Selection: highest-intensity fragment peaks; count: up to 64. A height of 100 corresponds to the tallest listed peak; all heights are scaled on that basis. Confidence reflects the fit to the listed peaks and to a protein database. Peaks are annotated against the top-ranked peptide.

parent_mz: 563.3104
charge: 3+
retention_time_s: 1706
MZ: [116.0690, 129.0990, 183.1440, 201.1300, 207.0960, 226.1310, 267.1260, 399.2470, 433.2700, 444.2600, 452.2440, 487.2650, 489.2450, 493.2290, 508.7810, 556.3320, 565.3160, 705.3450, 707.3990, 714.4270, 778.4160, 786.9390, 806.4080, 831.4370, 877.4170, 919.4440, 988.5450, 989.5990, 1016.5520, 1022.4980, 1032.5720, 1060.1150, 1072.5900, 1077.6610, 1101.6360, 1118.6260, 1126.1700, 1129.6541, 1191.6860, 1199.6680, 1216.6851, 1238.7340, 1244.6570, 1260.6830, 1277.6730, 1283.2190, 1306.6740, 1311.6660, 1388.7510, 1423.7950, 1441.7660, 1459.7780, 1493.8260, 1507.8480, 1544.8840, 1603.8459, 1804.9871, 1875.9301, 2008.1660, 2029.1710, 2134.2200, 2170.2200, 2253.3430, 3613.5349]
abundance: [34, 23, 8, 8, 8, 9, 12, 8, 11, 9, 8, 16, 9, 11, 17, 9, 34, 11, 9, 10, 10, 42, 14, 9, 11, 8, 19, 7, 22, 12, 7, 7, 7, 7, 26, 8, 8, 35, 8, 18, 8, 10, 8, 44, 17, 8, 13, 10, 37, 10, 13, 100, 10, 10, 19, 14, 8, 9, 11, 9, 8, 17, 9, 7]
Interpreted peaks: 116.0690 (y1 +P), 705.3450 (b6), 806.4080 (b7 +T), 452.2440 (b8(2+) +P), 1016.5520 (b9 +L), 508.7810 (b9(2+)), 1129.6541 (b10 +L), 565.3160 (b10(2+)), 1260.6830 (b11 +M), 1388.7510 (b12 +Q), 1459.7780 (b13 +A), 786.9390 (b14(2+) +L), 556.3320 (b10-H2O(2+)), 1441.7660 (b13-H2O), 778.4160 (b14-NH3(2+)), 988.5450 (a9), 1101.6360 (a10)
Peptide call: SKMRMATPLLMQALP (high, 99%)
Mods: none
Formula: C73H130N20O19S3
Precursor mass error: +6.5 ppm
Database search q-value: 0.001
Species: Homo sapiens
Observed mass: 1686.909 Da
Residues whose order the peaks leave open: S1-A6

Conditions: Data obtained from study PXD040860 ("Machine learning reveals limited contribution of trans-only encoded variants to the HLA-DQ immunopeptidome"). The origin of the sample is Homo sapiens. The sample: run type: fraction series; strain: IHW09023; material: HLA-homozygous B lymphoblastoid cells; medium: RPMI with 15% fetal bovine serum and sodium pyruvate; extract: HLA-DQ-bound peptides (SPVL3 antibody affinity eluate); fraction: RP-HPLC fraction 25. Digestion: none; peptides measured without protease treatment. The mass spectrometer was TripleTOF 5600.